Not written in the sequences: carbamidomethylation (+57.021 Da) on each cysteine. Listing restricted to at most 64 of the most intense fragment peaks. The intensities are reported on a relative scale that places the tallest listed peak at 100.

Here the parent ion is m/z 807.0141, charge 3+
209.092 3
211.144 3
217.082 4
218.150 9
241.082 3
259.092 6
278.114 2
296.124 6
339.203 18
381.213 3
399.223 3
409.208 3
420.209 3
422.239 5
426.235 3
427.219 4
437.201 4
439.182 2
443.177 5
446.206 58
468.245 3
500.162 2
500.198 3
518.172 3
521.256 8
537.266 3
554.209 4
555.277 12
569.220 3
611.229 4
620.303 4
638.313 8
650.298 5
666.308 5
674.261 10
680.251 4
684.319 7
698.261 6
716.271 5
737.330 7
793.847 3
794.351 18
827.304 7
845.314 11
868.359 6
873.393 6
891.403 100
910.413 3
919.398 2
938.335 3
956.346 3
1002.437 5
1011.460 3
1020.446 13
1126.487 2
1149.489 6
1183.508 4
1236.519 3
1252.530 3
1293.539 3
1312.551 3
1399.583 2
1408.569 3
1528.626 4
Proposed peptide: ESPLQT(+27.99)PTEDGSEEPGSETSDAK, probability 90%
Formula: C97H151N25O47; Calculated mass: 2418.0194 Da; Error: +0.4 ppm; Source protein: Microtubule-associated protein tau (MAPT, P10636); Location: 45-67; Precursor neutral mass: 2418.020 Da; Order not shown by the fragments: E1-S2, P3-L4, P7-E9, S20-D21, A22-K23
Identified fragments: internal PL (211.144); b2 (217.082); y2 (218.150); internal EE-H2O (241.082); internal EE (259.092); b3-H2O (296.124); internal PLQ (339.203); a4 (399.223); b4-H2O (409.208); y4 (420.209); internal SPLQ (426.235); b4 (427.219); y9-H2O 2+ (437.201); internal PTED (443.177); y9 2+ (446.206); internal PLQT(+27.99) (468.245); internal PTEDG (500.198); y5 (521.256); b5-H2O (537.266); b5 (555.277); y6 (650.298); b6-H2O (666.308); b6 (684.319); y7 (737.330); y8 (794.351); y17 2+ (868.359); y9-H2O (873.393); y9 (891.403); y10-H2O (1002.437); b9 (1011.460); y10 (1020.446); b10 (1126.487); y11 (1149.489); b11 (1183.508); y12 (1236.519); b12-H2O (1252.530); y13 (1293.539); b13 (1399.583); y14 (1408.569); b14 (1528.626)

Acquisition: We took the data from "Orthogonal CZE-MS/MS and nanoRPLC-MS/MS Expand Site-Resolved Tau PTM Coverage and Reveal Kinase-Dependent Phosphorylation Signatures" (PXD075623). The sample was taken from Homo sapiens. Conditions of this sample: material: recombinant tau protein; treatment: GSK3β in vitro phosphorylation; tau isoform: 2N4R. Peptides were produced with trypsin as the protease. Instrument: Orbitrap Exploris 480 (fragmentation by HCD).